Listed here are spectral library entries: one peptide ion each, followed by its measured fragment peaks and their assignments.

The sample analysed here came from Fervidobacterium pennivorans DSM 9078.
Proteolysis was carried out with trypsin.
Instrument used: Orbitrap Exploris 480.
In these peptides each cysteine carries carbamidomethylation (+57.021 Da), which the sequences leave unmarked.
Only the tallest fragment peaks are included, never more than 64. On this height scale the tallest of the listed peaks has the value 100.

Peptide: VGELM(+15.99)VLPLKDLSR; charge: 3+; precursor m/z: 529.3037
120.081 : 92
129.102 : 31 = a2
130.065 : 11
130.086 : 6
136.075 : 25
147.112 : 9
157.097 : 23 = b2
159.091 : 19
166.086 : 4
173.092 : 5
175.119 : 13 = y1
180.101 : 4
181.097 : 7
183.150 : 7
187.070 : 8 = int GE
191.118 : 18
201.086 : 8
201.123 : 5 = int LS
219.114 : 17 = int M(+15.99)V-CO
226.118 : 6
226.536 : 12
226.568 : 13
243.142 : 5
247.111 : 6 = int M(+15.99)V
261.128 : 9 = int LM(+15.99)
286.140 : 9 = b3
292.130 : 7
300.157 : 11 = int GEL
348.155 : 5
360.195 : 15 = int LM(+15.99)V
372.157 : 6
375.234 : 15 = y3
389.247 : 6
414.750 : 21 = y7^2+
447.192 : 8 = int GELM(+15.99)
471.294 : 8 = y8^2+
482.260 : 7 = b5-CH4SO
490.262 : 14 = y4
514.790 : 9
517.269 : 5
518.266 : 6 = a5
546.258 : 9 = b5
562.344 : 6 = y10-CH4SO^2+
562.847 : 7 = y10-CH4SO^2+ 13C
573.369 : 5
594.344 : 9 = y10^2+
594.847 : 11 = y10^2+ 13C
618.358 : 11 = y5
618.886 : 6 = y11-CH4SO^2+
619.375 : 8
650.888 : 8 = y11^2+
651.387 : 8 = y11^2+ 13C
702.414 : 10
711.917 : 17 = y13-CH4SO^2+
731.437 : 5 = y6
743.919 : 19 = y13^2+
765.491 : 9
766.483 : 5
801.484 : 7
802.475 : 6
828.493 : 100 = y7
902.524 : 8
941.575 : 24 = y8
1040.649 : 17 = y9
Chance of being right: 99%

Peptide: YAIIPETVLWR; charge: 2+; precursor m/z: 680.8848
120.081 : 7
129.102 : 10
136.076 : 27 = imm. Y
173.128 : 17 = int TV-CO
175.119 : 7 = y1
183.149 : 6 = int IP-CO
185.091 : 2
185.128 : 2 = int AI
185.164 : 4 = int VL-CO
199.107 : 2 = int PE-CO
199.180 : 7 = int II-CO
201.124 : 6 = int TV
207.113 : 12 = a2
211.144 : 4 = int IP
212.103 : 1
213.086 : 3
213.159 : 3 = int VL
215.101 : 2
226.543 : 11
226.575 : 3
227.102 : 2 = int PE
227.174 : 3 = int II
229.117 : 3
235.108 : 47 = b2
242.149 : 1
245.076 : 2
247.108 : 2
249.160 : 6
272.125 : 3
277.152 : 4
284.197 : 2
300.134 : 2
303.170 : 7
326.172 : 3
328.151 : 2 = int PET
348.191 : 30 = b3
387.150 : 2
427.219 : 2 = int PETV
450.751 : 8 = y7^2+
459.218 : 2
494.736 : 2
500.233 : 2
512.308 : 2
530.302 : 5
540.300 : 2 = int PETVL
629.375 : 6
674.401 : 8 = y5
727.392 : 2
744.399 : 8
776.381 : 1
803.448 : 3
823.419 : 2
883.468 : 2 = y7-NH3
900.492 : 100 = y7
907.466 : 4
983.564 : 2
1013.577 : 14 = y8
1036.510 : 2
1126.660 : 6 = y9
1151.540 : 2
1197.696 : 2 = y10
1198.686 : 2
1199.643 : 2
1289.616 : 2
Chance of being right: 99%

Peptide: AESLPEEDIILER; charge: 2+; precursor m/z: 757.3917
120.081 : 20
125.071 : 5
129.066 : 5
129.102 : 9
133.043 : 9
136.075 : 14
147.076 : 5
155.081 : 5
173.092 : 17 = a2
173.128 : 9 = int SL-CO
175.119 : 13 = y1
181.061 : 5
183.150 : 8 = int LP-CO
187.071 : 3
199.108 : 5 = int PE-CO
201.087 : 26 = b2
201.123 : 7 = int SL
211.144 : 4 = int LP
218.064 : 3
226.512 : 3
226.560 : 34
227.102 : 10 = int PE
228.135 : 3
229.154 : 4
232.117 : 8
244.130 : 26
258.089 : 6
270.108 : 40 = b3-H2O
272.069 : 11
276.102 : 3
288.119 : 30 = b3
304.162 : 3 = y2
329.148 : 5
346.177 : 4
355.197 : 8
373.209 : 6
383.190 : 6 = b4-H2O
417.243 : 5 = y3
423.131 : 4
471.171 : 4 = int PEED
474.235 : 7
530.330 : 4 = y4
531.279 : 3
557.292 : 24 = y9^2+
587.316 : 5
643.401 : 8
688.338 : 3
739.375 : 3
831.492 : 3
847.363 : 5
848.353 : 6
884.553 : 5
885.535 : 5
887.485 : 15 = y7
960.445 : 4
1016.527 : 7 = y8
1075.455 : 4
1076.466 : 4
1077.480 : 5
1113.577 : 100 = y9
1129.503 : 3
1174.110 : 3
1313.693 : 6 = y11
1314.691 : 6 = y11 13C
Chance of being right: 99%

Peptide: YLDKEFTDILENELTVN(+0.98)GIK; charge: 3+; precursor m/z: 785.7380
120.081 : 71 = imm. F
129.102 : 93 = y1-H2O
130.086 : 10 = y1-NH3
136.075 : 100 = imm. Y
147.113 : 27 = y1
159.091 : 17
169.134 : 12
175.118 : 18
187.144 : 13 = int LT-CO
197.129 : 14 = int LT-H2O
200.140 : 11
201.124 : 19 = int TV
207.112 : 54
213.087 : 10
215.139 : 22 = int LT
226.082 : 12 = int EN-H2O
226.558 : 46
229.118 : 14 = int LD
233.129 : 18
235.107 : 39
243.134 : 15 = int LE
244.093 : 26 = int EN
244.131 : 12 = int DK
249.159 : 34 = a2
261.123 : 20
277.154 : 12 = b2
317.218 : 27 = y3
341.180 : 12
357.176 : 14 = int LEN
408.190 : 19
432.245 : 67 = y4
506.734 : 18 = b8^2+
531.316 : 27 = y5
573.271 : 11
620.315 : 18
632.363 : 47 = y6
649.326 : 11 = b5
672.334 : 10
733.403 : 21
734.388 : 15
736.321 : 12
745.445 : 44 = y7
787.390 : 24
796.395 : 13 = b6
849.397 : 15
874.482 : 20 = y8
880.468 : 34
946.529 : 16
971.508 : 11 = y9-NH3
988.528 : 40 = y9
1010.539 : 14
1011.534 : 16
1012.457 : 76 = b8
1014.477 : 11
1060.569 : 16
1061.088 : 12
1099.565 : 11 = y10-H2O
1100.557 : 18 = y10-NH3
1117.563 : 31 = y10
1125.541 : 48 = b9
1230.646 : 11 = y11
1238.627 : 11 = b10
1436.768 : 12
1437.739 : 11
Chance of being right: 99%